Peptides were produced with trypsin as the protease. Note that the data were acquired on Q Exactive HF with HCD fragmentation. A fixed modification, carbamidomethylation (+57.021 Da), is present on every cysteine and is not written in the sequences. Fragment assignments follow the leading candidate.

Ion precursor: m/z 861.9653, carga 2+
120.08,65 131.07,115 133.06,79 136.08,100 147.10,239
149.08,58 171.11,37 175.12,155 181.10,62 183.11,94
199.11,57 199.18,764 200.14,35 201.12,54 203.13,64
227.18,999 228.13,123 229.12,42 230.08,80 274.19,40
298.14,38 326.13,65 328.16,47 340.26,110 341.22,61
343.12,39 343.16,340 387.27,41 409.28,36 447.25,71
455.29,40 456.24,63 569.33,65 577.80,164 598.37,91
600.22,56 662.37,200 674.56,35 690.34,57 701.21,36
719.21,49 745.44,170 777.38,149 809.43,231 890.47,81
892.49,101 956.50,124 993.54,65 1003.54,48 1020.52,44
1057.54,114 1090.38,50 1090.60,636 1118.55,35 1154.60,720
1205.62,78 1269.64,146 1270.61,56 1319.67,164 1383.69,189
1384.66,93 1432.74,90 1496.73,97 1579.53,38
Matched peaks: Imm-F = 120.08; int(PT-CO) = 171.11; y1 = 175.12; int(PT-H2O) = 181.10; int(PT) = 199.11; a2 = 199.18; int(LN-CO) = 200.14; b2 = 227.18; int(LN) = 228.13; int(ND) = 230.08; y2 = 274.19; b3 = 340.26; int(LLN) = 341.22; int(LND) = 343.16; y3 = 387.27; b5 = 569.33; y10++ = 577.80; y6-CH4SO = 598.37; y6 = 662.37; y7-CH4SO = 745.44; y7 = 809.43; y8 = 956.50; y9-CH4SO = 993.54; y9 = 1057.54; y10-CH4SO = 1090.60; y10 = 1154.60; y11-CH4SO = 1205.62; y11 = 1269.64; y12-CH4SO = 1319.67; y12 = 1383.69
Best candidate: ILLNDPTFFGAM(+15.99)LVR (confidence 0.99)
Formula: C80H127N19O21S
Precursor mass error: -0.8 ppm
Explained intensity: 72%
Cleavages seen: 11 of 14
Observed mass: 1721.916 Da